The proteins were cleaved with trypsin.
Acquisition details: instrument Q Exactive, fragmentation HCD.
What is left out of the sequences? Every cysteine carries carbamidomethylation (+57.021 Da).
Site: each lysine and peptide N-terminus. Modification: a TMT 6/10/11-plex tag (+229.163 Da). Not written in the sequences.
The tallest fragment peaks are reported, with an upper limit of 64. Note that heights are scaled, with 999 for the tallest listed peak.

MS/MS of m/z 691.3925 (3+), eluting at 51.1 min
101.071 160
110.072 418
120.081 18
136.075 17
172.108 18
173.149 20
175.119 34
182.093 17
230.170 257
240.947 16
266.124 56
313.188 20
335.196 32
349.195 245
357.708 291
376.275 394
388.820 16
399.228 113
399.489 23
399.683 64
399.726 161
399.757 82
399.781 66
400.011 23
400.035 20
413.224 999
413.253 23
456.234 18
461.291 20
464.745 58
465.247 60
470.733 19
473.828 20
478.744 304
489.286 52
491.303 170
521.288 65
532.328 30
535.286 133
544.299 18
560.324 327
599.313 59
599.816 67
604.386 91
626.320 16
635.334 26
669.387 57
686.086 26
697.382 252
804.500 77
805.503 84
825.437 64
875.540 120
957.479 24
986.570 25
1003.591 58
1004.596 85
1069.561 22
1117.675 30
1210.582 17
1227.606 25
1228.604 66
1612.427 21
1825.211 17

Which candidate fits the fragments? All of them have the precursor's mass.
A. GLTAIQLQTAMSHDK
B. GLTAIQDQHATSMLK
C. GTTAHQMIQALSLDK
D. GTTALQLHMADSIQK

The answer is C. In terms of matched b and y ions, the counts are 2 for A, 1 for B, 16 for C and 3 for D.

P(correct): 99%
Fragment annotation:
376.275 y1
491.303 y2
604.386 y3
804.500 y5
875.540 y6
1003.591 y7
489.286 b3
560.324 b4
697.382 b5
349.195 b5++
825.437 b6
413.224 b6++
478.744 b7++
1069.561 b8
535.286 b8++
599.313 b9++
986.570 y7-NH3
626.320 b10-NH3++
461.291 a3
532.328 a4
669.387 a5
266.124 internal HQ
313.188 internal IQA
101.071 immonium Q
110.072 immonium H
230.170 cleaved tag
599.816 b9++ M+1